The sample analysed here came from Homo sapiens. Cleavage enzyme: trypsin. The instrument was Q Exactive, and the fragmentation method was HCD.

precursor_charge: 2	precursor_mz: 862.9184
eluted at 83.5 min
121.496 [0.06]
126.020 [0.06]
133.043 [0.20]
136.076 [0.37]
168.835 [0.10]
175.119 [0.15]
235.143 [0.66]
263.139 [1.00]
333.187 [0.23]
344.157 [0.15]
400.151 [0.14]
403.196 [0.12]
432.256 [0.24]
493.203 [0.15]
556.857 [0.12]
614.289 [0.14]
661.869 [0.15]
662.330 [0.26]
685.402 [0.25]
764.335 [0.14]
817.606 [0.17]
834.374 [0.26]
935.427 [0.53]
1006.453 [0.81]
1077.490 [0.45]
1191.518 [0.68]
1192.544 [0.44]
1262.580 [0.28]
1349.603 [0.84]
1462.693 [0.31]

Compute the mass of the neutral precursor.
It comes to 1723.822 Da, via (m/z − 1.00728) × 2.

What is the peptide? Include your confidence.
VYISANAATGDEQVMR
Confidence in the match: near certain

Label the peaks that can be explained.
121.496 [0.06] ?
126.020 [0.06] ?
133.043 [0.20] ?
136.076 [0.37] immonium Y
168.835 [0.10] ?
175.119 [0.15] y1
235.143 [0.66] a2
263.139 [1.00] b2
333.187 [0.23] ?
344.157 [0.15] int SANA
400.151 [0.14] ?
403.196 [0.12] ?
432.256 [0.24] ?
493.203 [0.15] ?
556.857 [0.12] ?
614.289 [0.14] ?
661.869 [0.15] ?
662.330 [0.26] y5
685.402 [0.25] ?
764.335 [0.14] ?
817.606 [0.17] ?
834.374 [0.26] y7
935.427 [0.53] y8
1006.453 [0.81] y9
1077.490 [0.45] y10
1191.518 [0.68] ?
1192.544 [0.44] b12
1262.580 [0.28] y12
1349.603 [0.84] y13
1462.693 [0.31] y14

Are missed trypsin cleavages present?
No, none.